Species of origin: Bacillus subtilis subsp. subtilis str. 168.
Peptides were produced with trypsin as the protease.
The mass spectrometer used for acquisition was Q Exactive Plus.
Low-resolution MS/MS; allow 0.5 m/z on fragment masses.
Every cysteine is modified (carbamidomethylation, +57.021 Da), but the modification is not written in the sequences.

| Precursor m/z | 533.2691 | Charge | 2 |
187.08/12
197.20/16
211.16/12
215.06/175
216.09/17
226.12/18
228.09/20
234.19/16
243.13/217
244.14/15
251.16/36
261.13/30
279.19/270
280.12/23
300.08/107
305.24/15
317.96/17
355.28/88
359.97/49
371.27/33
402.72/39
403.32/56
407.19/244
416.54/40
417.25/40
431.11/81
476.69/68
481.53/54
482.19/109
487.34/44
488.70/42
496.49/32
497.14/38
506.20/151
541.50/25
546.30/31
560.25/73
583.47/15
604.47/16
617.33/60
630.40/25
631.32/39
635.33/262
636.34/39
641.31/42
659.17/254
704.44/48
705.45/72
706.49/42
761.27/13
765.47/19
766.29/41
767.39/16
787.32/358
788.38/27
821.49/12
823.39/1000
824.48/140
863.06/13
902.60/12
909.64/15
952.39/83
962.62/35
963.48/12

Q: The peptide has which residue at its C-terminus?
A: Y, that is, tyrosine.

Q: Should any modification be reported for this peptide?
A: The answer is no.

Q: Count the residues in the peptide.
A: 9 amino acid residues.

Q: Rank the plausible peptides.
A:
#1 LEGMEVKPY - secure

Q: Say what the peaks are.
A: 279.19 y2, 407.19 y3, 506.20 y4, 635.33 y5, 766.29 y6, 823.39 y7, 952.39 y8, 476.69 y8²⁺, 243.13 b2, 300.08 b3, 431.11 b4, 560.25 b5, 659.17 b6, 787.32 b7, 261.13 y2-H2O, 617.33 y5-H2O, 641.31 b6-H2O, 215.06 a2, 631.32 a6, 636.34 y5 isotope, 767.39 y6 isotope, 788.38 b7 isotope, 824.48 y7 isotope